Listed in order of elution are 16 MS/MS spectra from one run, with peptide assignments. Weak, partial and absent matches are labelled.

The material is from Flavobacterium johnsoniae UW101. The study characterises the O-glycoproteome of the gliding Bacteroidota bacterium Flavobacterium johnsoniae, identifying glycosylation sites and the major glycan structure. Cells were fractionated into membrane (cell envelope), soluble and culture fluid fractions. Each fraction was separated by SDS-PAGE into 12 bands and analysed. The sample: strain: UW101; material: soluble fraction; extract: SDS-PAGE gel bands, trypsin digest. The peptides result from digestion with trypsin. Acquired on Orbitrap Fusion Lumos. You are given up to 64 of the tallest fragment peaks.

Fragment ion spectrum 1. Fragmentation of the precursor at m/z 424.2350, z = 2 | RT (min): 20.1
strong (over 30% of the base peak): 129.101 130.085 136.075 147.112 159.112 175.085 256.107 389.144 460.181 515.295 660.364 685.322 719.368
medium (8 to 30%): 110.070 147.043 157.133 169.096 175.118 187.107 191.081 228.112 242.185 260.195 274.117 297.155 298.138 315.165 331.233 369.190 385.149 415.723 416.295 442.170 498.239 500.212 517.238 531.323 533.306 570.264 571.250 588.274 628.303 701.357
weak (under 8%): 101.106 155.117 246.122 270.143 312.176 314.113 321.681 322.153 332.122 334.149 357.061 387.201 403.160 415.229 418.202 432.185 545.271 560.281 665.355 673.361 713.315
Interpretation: KGEW[Oxidation]ALK
Conf.: 90%
Calculated monoisotopic mass: 846.4600 Da
Precursor error: -5.3 ppm
Share of listed intensity explained: 55%
Backbone bonds with an ion: 5 of 6
Peak assignments: y1 at 147.11, y2 at 260.20, y3 at 331.23, y4 at 533.31, y6 at 719.37, b3 at 315.17, b4 at 517.24, b5 at 588.27, b6 at 701.36, y1-H2O at 129.10, y1-NH3 at 130.09, y2-H2O at 242.19, y4-H2O at 515.30, b2-NH3 at 169.10, b3-H2O at 297.16, b3-NH3 at 298.14, b4-NH3 at 500.21, b5-H2O at 570.26, b5-NH3 at 571.25, a1 at 101.11, a5 at 560.28, a6 at 673.36, prec-H2O^2+ at 415.23, prec-NH3^2+ at 415.72, int(EW[Oxidation]A-H2O) at 385.15, int(W[Oxidation]AL) at 387.20, int(GEW[Oxidation]) at 389.14, int(EW[Oxidation]A) at 403.16, int(GEW[Oxidation]A) at 460.18

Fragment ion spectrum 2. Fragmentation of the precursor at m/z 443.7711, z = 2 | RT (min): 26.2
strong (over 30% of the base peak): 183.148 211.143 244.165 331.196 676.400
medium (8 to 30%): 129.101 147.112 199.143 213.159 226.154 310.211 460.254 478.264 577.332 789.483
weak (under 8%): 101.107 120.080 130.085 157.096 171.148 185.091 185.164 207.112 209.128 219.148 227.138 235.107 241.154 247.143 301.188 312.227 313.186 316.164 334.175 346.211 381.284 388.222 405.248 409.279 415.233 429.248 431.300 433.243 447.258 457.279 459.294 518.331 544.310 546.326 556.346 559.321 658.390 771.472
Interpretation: PLVVFSPK
Conf.: 99%
Calculated monoisotopic mass: 885.5324 Da
Precursor error: -5.3 ppm
Share of listed intensity explained: 97%
Backbone bonds with an ion: 7 of 7
Peak assignments: y1 at 147.11, y2 at 244.17, y3 at 331.20, y4 at 478.26, y5 at 577.33, y6 at 676.40, y7 at 789.48, b2 at 211.14, b3 at 310.21, b4 at 409.28, b5 at 556.35, y1-H2O at 129.10, y1-NH3 at 130.09, y2-H2O at 226.15, y2-NH3 at 227.14, y3-H2O at 313.19, y4-H2O at 460.25, y5-H2O at 559.32, y6-H2O at 658.39, y7-H2O at 771.47, a2 at 183.15, a4 at 381.28, int(SP-CO) at 157.10, int(VV-CO) at 171.15, int(SP) at 185.09, int(LV-CO) at 185.16, int(VV) at 199.14, int(FS-CO) at 207.11, int(LV) at 213.16, int(VF-CO) at 219.15, int(FS) at 235.11, int(VF) at 247.14, int(LVV) at 312.23, int(VFS-H2O) at 316.16, int(VFS) at 334.18, int(VVF) at 346.21, int(VVFS) at 433.24, int(LVVF) at 459.29, immonium K at 101.11, immonium F at 120.08

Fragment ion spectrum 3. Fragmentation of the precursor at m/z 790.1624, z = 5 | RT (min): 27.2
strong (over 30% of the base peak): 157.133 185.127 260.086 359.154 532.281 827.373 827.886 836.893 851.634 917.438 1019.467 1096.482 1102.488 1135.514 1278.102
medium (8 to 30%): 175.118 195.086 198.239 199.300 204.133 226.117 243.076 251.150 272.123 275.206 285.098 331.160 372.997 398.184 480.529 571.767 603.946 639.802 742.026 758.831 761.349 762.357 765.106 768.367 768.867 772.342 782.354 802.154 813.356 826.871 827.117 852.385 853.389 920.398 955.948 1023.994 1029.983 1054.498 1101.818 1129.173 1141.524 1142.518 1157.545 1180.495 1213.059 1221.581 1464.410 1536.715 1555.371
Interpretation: LASDGVVSC[Carbamidomethyl]GFC[Carbamidomethyl]HIQANAFTHHGHTVSHGVNDAQGTR selected as M+2
Conf.: 90%
Calculated monoisotopic mass: 3943.7979 Da
Share of listed intensity explained: 48%
Backbone bonds with an ion: 16 of 36
Peak assignments: y1 at 175.12, y5 at 532.28, y7 at 761.35, y9 at 917.44, y10 at 1054.50, y11 at 1141.52, y15^2+ at 768.37, y16^2+ at 836.89, y17^3+ at 603.95, y18^2+ at 955.95, y22^2+ at 1157.55, y23^2+ at 1221.58, y24^2+ at 1278.10, y28^3+ at 1019.47, y30^3+ at 1101.82, b2 at 185.13, y16-H2O^2+ at 827.89, y23-NH3^2+ at 1213.06, a2 at 157.13, int(SDG) at 260.09, int(DGV) at 272.12, int(SDGV) at 359.15, y7 13C at 762.36, y15^2+ 13C at 768.87, y11 13C at 1142.52

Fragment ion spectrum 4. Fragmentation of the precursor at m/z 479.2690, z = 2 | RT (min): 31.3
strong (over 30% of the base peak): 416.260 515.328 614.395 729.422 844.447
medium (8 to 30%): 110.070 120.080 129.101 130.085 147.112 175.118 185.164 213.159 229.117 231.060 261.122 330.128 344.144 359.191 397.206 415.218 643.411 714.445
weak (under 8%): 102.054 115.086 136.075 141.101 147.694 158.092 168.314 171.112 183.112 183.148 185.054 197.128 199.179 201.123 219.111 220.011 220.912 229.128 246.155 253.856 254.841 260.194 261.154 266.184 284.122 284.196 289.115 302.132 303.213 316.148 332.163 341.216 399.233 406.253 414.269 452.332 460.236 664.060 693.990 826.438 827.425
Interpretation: LN[Deamidated]DVVGLAR
Conf.: 99%
Calculated monoisotopic mass: 956.5291 Da
Precursor error: -5.9 ppm
Share of listed intensity explained: 58%
Backbone bonds with an ion: 7 of 8
Peak assignments: y1 at 175.12, y2 at 246.16, y4 at 416.26, y5 at 515.33, y6 at 614.40, y7 at 729.42, y8 at 844.45, b2 at 229.12, b3 at 344.14, y1-NH3 at 158.09, y2-NH3 at 229.13, y4-NH3 at 399.23, y8-H2O at 826.44, y8-NH3 at 827.43, a2 at 201.12, a3 at 316.15, int(GL) at 171.11, int(N[Deamidated]D) at 231.06, int(N[Deamidated]DV) at 330.13, int(VGLA) at 341.22

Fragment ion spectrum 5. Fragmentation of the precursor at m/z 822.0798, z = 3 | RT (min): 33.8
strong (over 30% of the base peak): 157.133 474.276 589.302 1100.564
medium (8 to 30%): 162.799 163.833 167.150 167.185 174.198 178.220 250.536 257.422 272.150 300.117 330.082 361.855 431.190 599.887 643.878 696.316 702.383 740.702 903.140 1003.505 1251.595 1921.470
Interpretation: ALDSLHLGSQDNLPSDVLN[Deamidated]NKGR
Conf.: 85%
Calculated monoisotopic mass: 2463.2354 Da
Precursor error: -7.2 ppm
Share of listed intensity explained: 52%
Backbone bonds with an ion: 6 of 22
Peak assignments: y4 at 474.28, y5 at 589.30, y6 at 702.38, y9 at 1003.51, y10 at 1100.56, b12 at 1251.60, a2 at 157.13, int(PSD) at 300.12

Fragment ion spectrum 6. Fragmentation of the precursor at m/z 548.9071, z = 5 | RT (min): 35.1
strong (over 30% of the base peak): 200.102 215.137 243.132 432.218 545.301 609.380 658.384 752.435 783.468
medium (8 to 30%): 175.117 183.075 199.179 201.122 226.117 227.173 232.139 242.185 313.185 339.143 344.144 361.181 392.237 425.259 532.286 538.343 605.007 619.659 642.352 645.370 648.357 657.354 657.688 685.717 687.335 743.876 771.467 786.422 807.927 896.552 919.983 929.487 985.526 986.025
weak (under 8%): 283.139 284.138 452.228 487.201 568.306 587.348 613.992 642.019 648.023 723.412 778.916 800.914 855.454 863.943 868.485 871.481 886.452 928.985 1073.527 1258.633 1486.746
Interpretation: IEIKPQVDKYNIN[Deamidated]GKDIIILAEGR
Conf.: 65%
Not ruled out: IEIKPQVDKYN[Deamidated]INGKDIIILAEGR, probability 20%
The doubt is over which residue is modified.
Peak assignments for the leading candidate: y1 at 175.12, y2 at 232.14, y3 at 361.18, y4 at 432.22, y5 at 545.30, y6 at 658.38, y7 at 771.47, b2 at 243.13, b13^2+ at 778.92, b15^2+ at 871.48, b16^2+ at 928.99, b16^3+ at 619.66, b17^2+ at 985.53, b17^3+ at 657.35, b16-H2O^2+ at 919.98, a2 at 215.14, int(II-CO) at 199.18, int(PQ) at 226.12, int(II) at 227.17, int(IK) at 242.19, int(PQVDK) at 568.31, b17^3+ 13C at 657.69, b16^2+ 13C at 929.49, b17^2+ 13C at 986.03

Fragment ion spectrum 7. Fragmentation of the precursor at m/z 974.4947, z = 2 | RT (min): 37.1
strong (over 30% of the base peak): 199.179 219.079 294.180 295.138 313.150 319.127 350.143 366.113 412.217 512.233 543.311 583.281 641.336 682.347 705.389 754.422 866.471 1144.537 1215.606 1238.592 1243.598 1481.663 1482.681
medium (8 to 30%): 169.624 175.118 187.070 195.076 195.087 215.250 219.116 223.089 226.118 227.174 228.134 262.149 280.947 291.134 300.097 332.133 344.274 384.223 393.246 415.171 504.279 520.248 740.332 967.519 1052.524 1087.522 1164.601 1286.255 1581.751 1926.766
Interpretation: ILYNHLW[Dioxidation]DGVPSQVFK
Conf.: 85%
Calculated monoisotopic mass: 1946.9890 Da
Precursor error: -7.3 ppm
Share of listed intensity explained: 42%
Backbone bonds with an ion: 9 of 15
Peak assignments: y2 at 294.18, y3 at 393.25, y6 at 705.39, b2 at 227.17, b4 at 504.28, b5 at 641.34, b6 at 754.42, b8 at 1087.52, b9 at 1144.54, b10 at 1243.60, a2 at 199.18, a10 at 1215.61, int(PSQ-H2O) at 295.14, int(PSQ) at 313.15, int(VPSQ) at 412.22, int(YNH) at 415.17

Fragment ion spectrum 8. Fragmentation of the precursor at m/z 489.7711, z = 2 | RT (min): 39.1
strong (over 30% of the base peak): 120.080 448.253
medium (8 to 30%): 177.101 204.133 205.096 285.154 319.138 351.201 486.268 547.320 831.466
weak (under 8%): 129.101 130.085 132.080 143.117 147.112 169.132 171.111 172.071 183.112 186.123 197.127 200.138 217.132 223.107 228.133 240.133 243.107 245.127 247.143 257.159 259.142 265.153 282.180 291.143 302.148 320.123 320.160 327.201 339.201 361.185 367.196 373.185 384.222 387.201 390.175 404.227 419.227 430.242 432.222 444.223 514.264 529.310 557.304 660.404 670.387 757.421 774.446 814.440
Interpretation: FGNLVPFGK
Conf.: 99%
Calculated monoisotopic mass: 977.5335 Da
Precursor error: -5.9 ppm
Share of listed intensity explained: 86%
Backbone bonds with an ion: 8 of 8
Peak assignments: y1 at 147.11, y2 at 204.13, y3 at 351.20, y4 at 448.25, y5 at 547.32, y6 at 660.40, y7 at 774.45, y8 at 831.47, b2 at 205.10, b3 at 319.14, b4 at 432.22, y1-H2O at 129.10, y1-NH3 at 130.09, y2-H2O at 186.12, y4-H2O at 430.24, y7-NH3 at 757.42, y8-NH3 at 814.44, b5-NH3 at 514.26, a2 at 177.10, a3 at 291.14, a4 at 404.23, int(VP-CO) at 169.13, int(GN) at 172.07, int(VP) at 197.13, int(NL-CO) at 200.14, int(PF-CO) at 217.13, int(NL) at 228.13, int(PF) at 245.13, int(GNL) at 285.15, int(PFG) at 302.15, int(NLV) at 327.20, int(GNLV) at 384.22, immonium F at 120.08

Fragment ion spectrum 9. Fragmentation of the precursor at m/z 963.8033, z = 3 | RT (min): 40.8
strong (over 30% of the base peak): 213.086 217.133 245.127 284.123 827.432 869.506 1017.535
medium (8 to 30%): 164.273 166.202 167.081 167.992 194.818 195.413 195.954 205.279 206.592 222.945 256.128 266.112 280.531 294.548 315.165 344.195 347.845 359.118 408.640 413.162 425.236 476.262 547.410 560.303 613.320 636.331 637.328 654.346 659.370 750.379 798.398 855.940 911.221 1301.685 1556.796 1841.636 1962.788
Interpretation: [Delta:H(2)C(2)]-EGAEPFVFFEGPPSANGLPGIHHVMAR
Conf.: 40%
Peak assignments: y4 at 476.26, y5 at 613.32, y6 at 750.38, y9 at 1017.54, y12 at 1301.69, y15 at 1556.80, y16^2+ at 827.43, y17^2+ at 855.94, b2 at 213.09, b3 at 284.12, b4 at 413.16, b3-H2O at 266.11, a3 at 256.13, int(PF-CO) at 217.13, int(PF) at 245.13, int(PFV) at 344.20

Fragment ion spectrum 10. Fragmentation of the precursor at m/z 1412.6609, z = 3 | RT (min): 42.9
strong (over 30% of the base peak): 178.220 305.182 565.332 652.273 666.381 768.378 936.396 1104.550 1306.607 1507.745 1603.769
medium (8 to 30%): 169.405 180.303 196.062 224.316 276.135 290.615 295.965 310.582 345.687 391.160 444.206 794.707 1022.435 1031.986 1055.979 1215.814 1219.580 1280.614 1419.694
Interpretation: M[Oxidation]KDFNPADKIQDLQYFGEFGGVNPSISDSSTYTFLSAK selected as M+2
Conf.: 75%
Not ruled out: M[Oxidation]KDFNPADKIQDLQYFGEFGGVN[Deamidated]PSISDSSTYTFLSAK selected as M+1, probability 5%
Either deamidation, or the instrument picked a heavier isotope.
Peak assignments for the leading candidate: y3 at 305.18, y5 at 565.33, y6 at 666.38, y10 at 1104.55, y11 at 1219.58, y12 at 1306.61, y13 at 1419.69, y15 at 1603.77, b2 at 276.14, b3 at 391.16, b5 at 652.27

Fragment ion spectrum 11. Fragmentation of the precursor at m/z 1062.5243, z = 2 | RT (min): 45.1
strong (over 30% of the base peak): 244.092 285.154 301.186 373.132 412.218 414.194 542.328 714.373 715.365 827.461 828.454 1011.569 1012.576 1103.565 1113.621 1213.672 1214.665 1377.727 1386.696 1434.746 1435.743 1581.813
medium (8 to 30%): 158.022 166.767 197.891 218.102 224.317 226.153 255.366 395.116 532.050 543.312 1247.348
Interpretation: GLNEEFGYTTAILGDLQ[Deamidated]GPK
Conf.: 65%
Peak assignments: y3 at 301.19, y5 at 543.31, y7 at 715.37, y8 at 828.45, y10 at 1012.58, y11 at 1113.62, y12 at 1214.67, y13 at 1377.73, y14 at 1434.75, y15 at 1581.81, b3 at 285.15, b4 at 414.19, y2-H2O at 226.15, y4-H2O at 412.22, int(NE) at 244.09, y14 13C at 1435.74

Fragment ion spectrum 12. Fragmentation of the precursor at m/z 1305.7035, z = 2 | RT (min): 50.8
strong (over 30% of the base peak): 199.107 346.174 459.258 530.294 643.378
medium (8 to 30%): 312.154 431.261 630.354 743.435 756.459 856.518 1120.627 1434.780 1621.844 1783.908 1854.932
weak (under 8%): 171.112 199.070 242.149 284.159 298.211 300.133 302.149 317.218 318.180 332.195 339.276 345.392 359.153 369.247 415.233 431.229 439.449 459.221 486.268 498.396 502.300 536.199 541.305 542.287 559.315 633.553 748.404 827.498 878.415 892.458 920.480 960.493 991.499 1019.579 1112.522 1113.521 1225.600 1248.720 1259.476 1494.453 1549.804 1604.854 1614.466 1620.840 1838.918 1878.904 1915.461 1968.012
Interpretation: [Delta:H(2)C(2)]-TAFIALLAYADGEKTYIIAQNGLK
Conf.: 90%
Calculated monoisotopic mass: 2609.4105 Da
Precursor error: -6.9 ppm
Share of listed intensity explained: 81%
Backbone bonds with an ion: 19 of 23
Peak assignments: y3 at 317.22, y4 at 431.26, y5 at 559.32, y6 at 630.35, y7 at 743.44, y8 at 856.52, y9 at 1019.58, y10 at 1120.63, y11 at 1248.72, y13 at 1434.78, y14 at 1549.80, y15 at 1620.84, y16 at 1783.91, y16^2+ at 892.46, y17 at 1854.93, y18 at 1968.01, b2 at 199.11, b3 at 346.17, b4 at 459.26, b5 at 530.29, b6 at 643.38, b7 at 756.46, b8 at 827.50, y5-NH3 at 542.29, a2 at 171.11, a3 at 318.18, a5 at 502.30, int(IAL) at 298.21, int(AFI) at 332.20, int(ALLA) at 369.25, y15 13C at 1621.84

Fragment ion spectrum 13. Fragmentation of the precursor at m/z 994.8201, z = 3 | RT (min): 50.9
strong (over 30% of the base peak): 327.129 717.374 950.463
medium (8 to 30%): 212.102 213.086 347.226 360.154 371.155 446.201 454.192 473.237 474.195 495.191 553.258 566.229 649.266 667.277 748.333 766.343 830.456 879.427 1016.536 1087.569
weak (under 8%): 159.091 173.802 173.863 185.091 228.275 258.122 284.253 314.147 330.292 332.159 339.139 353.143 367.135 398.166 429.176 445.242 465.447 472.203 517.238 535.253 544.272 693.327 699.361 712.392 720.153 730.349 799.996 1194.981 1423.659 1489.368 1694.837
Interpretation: N[Deamidated]NHQATVIAPNDFPDFLAWLPGSETVK
Conf.: 75%
Not ruled out: NN[Deamidated]HQATVIAPNDFPDFLAWLPGSETVK, probability 25%
The doubt is over which residue is modified.
Peak assignments for the leading candidate: y3 at 347.23, y7 at 717.37, y8 at 830.46, y9 at 1016.54, y10 at 1087.57, b3 at 367.14, b4 at 495.19, b5 at 566.23, b6 at 667.28, b7 at 766.34, b8 at 879.43, b9 at 950.46, b13 at 1423.66, y7-H2O at 699.36, b6-H2O at 649.27, b7-H2O at 748.33, a3 at 339.14, int(PD-CO) at 185.09, int(PN) at 212.10, int(PD) at 213.09, int(AW) at 258.12, int(PND) at 327.13, int(DFP) at 360.15, int(PGSE) at 371.16, int(APND) at 398.17, int(PGSET) at 472.20, int(PDFL) at 473.24, int(PNDF) at 474.20, int(PDFLA) at 544.27, int(PDFLAW) at 730.35, immonium W at 159.09

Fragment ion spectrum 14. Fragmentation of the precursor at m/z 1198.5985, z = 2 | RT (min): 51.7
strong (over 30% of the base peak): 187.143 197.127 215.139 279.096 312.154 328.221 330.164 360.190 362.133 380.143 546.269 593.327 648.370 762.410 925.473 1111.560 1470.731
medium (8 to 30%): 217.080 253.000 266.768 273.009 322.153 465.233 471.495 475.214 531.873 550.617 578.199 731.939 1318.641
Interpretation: YDTLIFATPVYWYNMSGILK selected as M+1
Conf.: 90%
Calculated monoisotopic mass: 2394.1970 Da
Share of listed intensity explained: 72%
Backbone bonds with an ion: 7 of 19
Peak assignments: y6 at 648.37, y7 at 762.41, y9 at 1111.56, b2 at 279.10, b3 at 380.14, b8 at 925.47, b12 at 1470.73, b3-H2O at 362.13, b4-H2O at 475.21, int(TL-CO) at 187.14, int(PV) at 197.13, int(TL) at 215.14, int(DT) at 217.08, int(DTL-H2O) at 312.15, int(TLI) at 328.22, int(DTL) at 330.16, int(PVY) at 360.19, int(PVYW) at 546.27

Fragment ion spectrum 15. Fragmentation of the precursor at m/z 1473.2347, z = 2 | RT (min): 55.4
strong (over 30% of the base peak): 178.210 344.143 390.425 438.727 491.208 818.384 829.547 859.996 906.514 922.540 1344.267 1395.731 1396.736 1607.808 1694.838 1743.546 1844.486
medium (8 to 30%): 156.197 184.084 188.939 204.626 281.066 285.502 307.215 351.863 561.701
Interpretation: EDIDFVVFATLSPDYYFPGPGVLVQR selected as M+1
Conf.: 60%
Peak assignments: y9 at 922.54, y12 at 1395.73, y14 at 1607.81, y15 at 1694.84, b7 at 818.38, int(DID) at 344.14, int(DIDF) at 491.21, y12 13C at 1396.74

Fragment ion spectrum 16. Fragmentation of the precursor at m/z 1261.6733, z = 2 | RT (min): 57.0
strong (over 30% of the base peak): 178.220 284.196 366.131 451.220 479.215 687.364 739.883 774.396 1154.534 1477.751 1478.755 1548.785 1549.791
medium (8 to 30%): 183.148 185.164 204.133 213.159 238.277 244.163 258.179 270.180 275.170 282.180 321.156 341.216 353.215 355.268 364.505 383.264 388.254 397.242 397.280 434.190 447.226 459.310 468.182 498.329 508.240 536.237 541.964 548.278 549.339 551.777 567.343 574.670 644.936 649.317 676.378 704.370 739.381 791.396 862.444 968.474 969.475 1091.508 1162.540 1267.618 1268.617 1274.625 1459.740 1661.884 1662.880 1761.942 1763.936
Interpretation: LTC[Trioxidation]LIGLVIAPILGEGHSPSDIAGK
Conf.: 85%
Calculated monoisotopic mass: 2521.3462 Da
Precursor error: -5.6 ppm
Share of listed intensity explained: 61%
Backbone bonds with an ion: 14 of 24
Peak assignments: y2 at 204.13, y3 at 275.17, y4 at 388.25, y7 at 687.36, y8 at 774.40, y10 at 968.47, y12 at 1154.53, y13 at 1267.62, y15 at 1477.75, y15^2+ at 739.38, y16 at 1548.79, y17 at 1661.88, b3 at 366.13, b4 at 479.22, b6 at 649.32, y15-H2O at 1459.74, a4 at 451.22, int(GLV) at 270.18, int(IAP) at 282.18, int(LIG) at 284.20, int(IGLV) at 383.26, int(LIGL) at 397.28, y13 13C at 1268.62, y15 13C at 1478.76, y16 13C at 1549.79, y17 13C at 1662.88